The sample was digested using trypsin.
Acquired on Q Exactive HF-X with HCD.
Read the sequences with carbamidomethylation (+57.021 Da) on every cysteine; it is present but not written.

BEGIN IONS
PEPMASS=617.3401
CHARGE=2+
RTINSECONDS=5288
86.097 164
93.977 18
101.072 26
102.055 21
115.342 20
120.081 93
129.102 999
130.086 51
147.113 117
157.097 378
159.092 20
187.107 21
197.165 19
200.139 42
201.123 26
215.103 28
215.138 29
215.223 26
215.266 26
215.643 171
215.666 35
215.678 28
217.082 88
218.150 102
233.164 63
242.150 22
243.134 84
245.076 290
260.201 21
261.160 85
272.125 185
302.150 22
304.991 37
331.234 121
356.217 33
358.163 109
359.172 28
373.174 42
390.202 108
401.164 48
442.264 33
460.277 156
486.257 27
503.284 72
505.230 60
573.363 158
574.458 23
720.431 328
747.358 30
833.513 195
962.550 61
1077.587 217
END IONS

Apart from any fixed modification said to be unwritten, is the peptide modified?
No reportable modification.

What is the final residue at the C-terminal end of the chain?
The residue is lysine (K).

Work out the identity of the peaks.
{"y1 +K": 147.113, "y2 +A": 218.150, "y3 +L": 331.234, "y4 +E": 460.277, "y5 +L": 573.363, "y6 +F": 720.431, "y7 +L": 833.513, "y8 +E": 962.550, "y9 +D": 1077.587, "b2 +GV": 157.097, "b3 +D": 272.125, "b4 +E": 401.164, "y1-NH3": 130.086, "y2-H2O": 200.139, "y2-NH3": 201.123, "y4-H2O": 442.264, "a2": 129.102, "a4": 373.174, "VD-CO internal": 187.107, "VD internal": 215.103, "EL-CO internal": 215.138, "DE-CO internal": 217.082, "LF-CO internal": 233.164, "EL internal": 243.134, "DE internal": 245.076, "LF internal": 261.160, "LEL internal": 356.217, "DEL internal": 358.163, "ELF internal": 390.202, "ELFL internal": 503.284, "DELF internal": 505.230, "Imm-L/I": 86.097, "Imm-E": 102.055, "Imm-F": 120.081}

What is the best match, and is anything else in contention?
GVDELFLELAK
Certainty: 0.99

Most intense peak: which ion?
That's a2 at m/z 129.102, in other words the first 2 residues (GV), charge 1+, minus CO.

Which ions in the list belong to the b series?
b2, b3 and b4.